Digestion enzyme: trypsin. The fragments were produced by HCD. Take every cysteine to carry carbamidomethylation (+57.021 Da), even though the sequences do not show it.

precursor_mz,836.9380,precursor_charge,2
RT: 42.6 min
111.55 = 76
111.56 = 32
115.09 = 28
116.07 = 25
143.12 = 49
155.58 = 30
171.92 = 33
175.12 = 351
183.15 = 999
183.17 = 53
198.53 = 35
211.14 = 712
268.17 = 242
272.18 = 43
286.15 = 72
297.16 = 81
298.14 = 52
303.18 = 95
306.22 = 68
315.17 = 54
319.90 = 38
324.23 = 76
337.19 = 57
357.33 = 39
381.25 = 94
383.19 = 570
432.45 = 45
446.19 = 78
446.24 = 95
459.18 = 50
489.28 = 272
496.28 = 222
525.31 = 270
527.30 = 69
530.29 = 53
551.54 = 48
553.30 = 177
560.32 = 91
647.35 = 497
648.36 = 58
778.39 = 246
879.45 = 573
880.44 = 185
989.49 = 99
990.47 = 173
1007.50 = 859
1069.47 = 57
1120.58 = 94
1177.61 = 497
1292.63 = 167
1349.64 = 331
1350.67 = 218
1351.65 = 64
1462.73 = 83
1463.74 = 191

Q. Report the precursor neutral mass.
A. In daltons, 1671.861, from (m/z − 1.00728) × 2.

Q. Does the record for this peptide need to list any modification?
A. Yes. Modification entry: deamidation on N5.

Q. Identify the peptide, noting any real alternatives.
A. LPLGN(+0.98)GIQTMSASVQR
Reliability: confident
Could also be: none found

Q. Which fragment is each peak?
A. a2 at 183.15, y9 at 1007.50, b2 at 211.14, y8 at 879.45, internal PLGN(+0.98) at 383.19, y6 at 647.35, y11 at 1177.61, y1 at 175.12, y4 at 489.28, a6 at 525.31, y7 at 778.39, internal PLG at 268.17, b5 at 496.28, b6 at 553.30, y9-NH3 at 990.47, y12 at 1292.63, y9-H2O at 989.49, y2 at 303.18, b4 at 381.25, y10 at 1120.58, y5 at 560.32, y14 at 1462.73, internal SVQ-H2O at 297.16, b3 at 324.23, b3-H2O at 306.22, internal SVQ at 315.17

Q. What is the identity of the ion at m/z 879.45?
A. What appears at m/z 879.45 is y8, namely the last 8 residues (TMSASVQR), charge 1+.

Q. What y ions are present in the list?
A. y1, y2, y4, y5, y6, y7, y8, y9, y10, y11, y12 and y14.